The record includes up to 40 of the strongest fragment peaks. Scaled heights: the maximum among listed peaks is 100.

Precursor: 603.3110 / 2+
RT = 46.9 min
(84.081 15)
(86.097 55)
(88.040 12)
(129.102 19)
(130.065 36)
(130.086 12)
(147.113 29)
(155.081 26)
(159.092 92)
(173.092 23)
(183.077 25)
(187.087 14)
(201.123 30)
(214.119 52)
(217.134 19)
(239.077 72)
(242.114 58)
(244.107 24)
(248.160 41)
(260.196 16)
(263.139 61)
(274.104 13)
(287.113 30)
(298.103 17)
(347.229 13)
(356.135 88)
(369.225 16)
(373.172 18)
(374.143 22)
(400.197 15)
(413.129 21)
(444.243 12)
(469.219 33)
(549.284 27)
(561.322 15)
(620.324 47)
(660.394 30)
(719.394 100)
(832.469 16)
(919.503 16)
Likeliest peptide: [Carbamyl]-GWSIVASDVTK
Reliability: probable, 85%
Theoretical neutral mass: 1204.6088 Da
Bond coverage: 8 of 10
From protein: Titin (Ttn, A2ASS6)
Protein positions: 19836-19846
Organism: Mus musculus
Neutral mass: 1204.607 Da
Residues whose order the peaks leave open: G1-W2, S7-D8
Ions assigned: 147.113 (y1); 248.160 (y2); 347.229 (y3); 549.284 (y5); 620.324 (y6); 719.394 (y7); 832.469 (y8); 919.503 (y9); 287.113 (b2); 374.143 (b3); 129.102 (y1-H2O); 130.086 (y1-NH3); 444.243 (y4-H2O); 356.135 (b3-H2O); 469.219 (b4-H2O); 201.123 (int SI); 274.104 (int ASD); 373.172 (int VASD); 84.081 (Imm-K-NH3); 86.097 (Imm-L/I); 88.040 (Imm-D); 159.092 (Imm-W)

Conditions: The analysed material came from Mus musculus. The study asks whether intra-articular senolytic treatment (UBX0101, a p53/MDM2 interaction inhibitor) changes oxidative post-translational modifications (advanced glycation and lipoxidation end products) and protein abundance in knee joint cartilage of young and aged mice with surgically induced osteoarthritis. Young (10 week) and aged (19 month) male mice received anterior cruciate ligament transection and then vehicle or UBX0101 injections, and cartilage proteins were analysed by label-free proteomics. Sample details: strain: C57BL/6; material: knee joint cartilage; health: osteoarthritis (anterior cruciate ligament transection). Digestion: trypsin. Acquisition instrument: Q Exactive HF.